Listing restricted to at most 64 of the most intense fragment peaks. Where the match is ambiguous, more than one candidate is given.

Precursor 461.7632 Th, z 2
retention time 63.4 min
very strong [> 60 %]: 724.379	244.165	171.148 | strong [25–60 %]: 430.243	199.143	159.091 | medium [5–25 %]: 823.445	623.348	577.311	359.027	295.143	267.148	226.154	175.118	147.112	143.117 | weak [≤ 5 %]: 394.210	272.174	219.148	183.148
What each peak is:
y2: 244.165
a2: 171.148
y5: 724.379
W immonium: 159.091
b2: 199.143
y3: 430.243
y4: 577.311
y6: 823.445
y2-18: 226.154
y1: 147.112
internal FF-28: 267.148
internal FF: 295.143
internal VFF: 394.210
Candidates:
- VVFFWPK - 0.99
PTMs: none
Chemical formula: C50H67N9O8
Mass error: +0.6 ppm
Explained intensity: 90%
Cleavages seen: 6 of 6
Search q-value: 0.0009
Measured neutral mass: 921.512 Da
Order taken from the database: none

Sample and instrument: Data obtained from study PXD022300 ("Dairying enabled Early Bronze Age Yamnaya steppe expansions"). Recorded for this sample: organism: Homo sapiens; material: dental calculus (ancient). The peptides come from proteins digested with trypsin. MS used: Q Exactive HF.